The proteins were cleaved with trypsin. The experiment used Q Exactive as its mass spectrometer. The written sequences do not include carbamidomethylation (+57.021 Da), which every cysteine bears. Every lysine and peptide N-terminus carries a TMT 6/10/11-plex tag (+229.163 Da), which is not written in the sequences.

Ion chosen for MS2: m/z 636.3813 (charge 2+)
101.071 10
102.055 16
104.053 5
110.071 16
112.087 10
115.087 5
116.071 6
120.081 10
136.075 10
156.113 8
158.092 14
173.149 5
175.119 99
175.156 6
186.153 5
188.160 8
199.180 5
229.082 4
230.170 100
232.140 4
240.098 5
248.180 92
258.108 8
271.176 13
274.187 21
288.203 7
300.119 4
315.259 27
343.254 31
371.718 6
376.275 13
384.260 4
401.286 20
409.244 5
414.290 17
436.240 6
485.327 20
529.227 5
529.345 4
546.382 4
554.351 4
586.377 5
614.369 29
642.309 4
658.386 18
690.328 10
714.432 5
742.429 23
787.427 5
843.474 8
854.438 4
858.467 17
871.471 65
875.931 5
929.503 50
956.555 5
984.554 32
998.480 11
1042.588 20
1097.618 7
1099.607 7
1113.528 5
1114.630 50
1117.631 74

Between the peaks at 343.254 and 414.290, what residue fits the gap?
Observed difference: 71.036. Matching residue: alanine (A). Residue mass: 71.037.

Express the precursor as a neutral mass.
With 1.00728 as the proton mass, (m/z − 1.00728) × 2 = 1270.748 Da.

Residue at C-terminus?
The residue is arginine (R).

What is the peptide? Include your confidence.
#1 IAAEQELLR (confidence 99%)

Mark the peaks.
- y1, 175.119
- y2, 288.203
- y3, 401.286
- y5, 658.386
- y6, 787.427
- y7, 858.467
- y8, 929.503
- b1, 343.254
- b2, 414.290
- b3, 485.327
- b4, 614.369
- b5, 742.429
- b6, 871.471
- b7, 984.554
- y1-NH3, 158.092
- y2-NH3, 271.176
- y3-NH3, 384.260
- b6-NH3, 854.438
- a1, 315.259
- a4, 586.377
- a5, 714.432
- a6, 843.474
- a7, 956.555
- int. EQ-H2O, 240.098
- int. EQ, 258.108
- immonium Q, 101.071
- immonium E, 102.055
- immonium R-NH3, 112.087
- whole tag, 230.170

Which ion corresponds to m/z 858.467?
The identity of the m/z 858.467 peak is y7: the last 7 residues (AEQELLR), charge 1+.

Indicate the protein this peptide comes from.
Uncharacterized protein (NEMVEDRAFT_v1g210670, A7SDN7), residues 674 to 682.

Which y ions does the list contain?
y1, y2, y3, y5, y6, y7 and y8.